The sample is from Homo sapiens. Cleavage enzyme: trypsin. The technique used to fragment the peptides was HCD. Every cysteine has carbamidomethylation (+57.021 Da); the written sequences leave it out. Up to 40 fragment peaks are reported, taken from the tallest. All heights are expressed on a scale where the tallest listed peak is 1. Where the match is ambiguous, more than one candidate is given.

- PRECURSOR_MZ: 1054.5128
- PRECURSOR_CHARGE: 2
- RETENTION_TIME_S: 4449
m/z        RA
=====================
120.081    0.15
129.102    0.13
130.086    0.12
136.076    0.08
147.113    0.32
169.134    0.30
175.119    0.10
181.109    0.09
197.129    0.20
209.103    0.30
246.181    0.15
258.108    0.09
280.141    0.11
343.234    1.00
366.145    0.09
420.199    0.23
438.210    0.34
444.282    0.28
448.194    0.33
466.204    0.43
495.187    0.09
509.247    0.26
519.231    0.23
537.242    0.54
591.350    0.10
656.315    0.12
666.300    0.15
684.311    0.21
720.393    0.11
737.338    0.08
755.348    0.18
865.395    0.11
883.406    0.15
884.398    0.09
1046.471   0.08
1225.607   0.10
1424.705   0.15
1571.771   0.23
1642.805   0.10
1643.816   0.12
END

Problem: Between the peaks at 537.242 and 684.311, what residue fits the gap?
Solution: Subtraction gives 147.069, which matches the residue mass of phenylalanine (F) (147.068).

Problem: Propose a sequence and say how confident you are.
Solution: EGAAHAFAQYNLDQ(+0.98)FTPVK (prob. 0.98)

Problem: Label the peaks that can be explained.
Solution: 147.113 = y1 | 246.181 = y2 | 343.234 = y3 | 444.282 = y4 | 591.350 = y5 | 720.393 = y6 | 1225.607 = y10 | 1424.705 = y12 | 1571.771 = y13 | 1642.805 = y14 | 258.108 = b3 | 466.204 = b5 | 537.242 = b6 | 684.311 = b7 | 755.348 = b8 | 883.406 = b9 | 1046.471 = b10 | 129.102 = y1-H2O | 130.086 = y1-NH3 | 448.194 = b5-H2O | 519.231 = b6-H2O | 666.300 = b7-H2O | 737.338 = b8-H2O | 865.395 = b9-H2O | 438.210 = a5 | 509.247 = a6 | 656.315 = a7 | 169.134 = PV-CO internal | 181.109 = AH-CO internal | 197.129 = PV internal | 209.103 = AH internal | 280.141 = AAH internal | 120.081 = imm(F) | 136.076 = imm(Y) | 1643.816 = y14 M+1

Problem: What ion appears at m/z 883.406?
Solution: The m/z 883.406 peak is b9, meaning the first 9 residues (EGAAHAFAQ), charge 1+.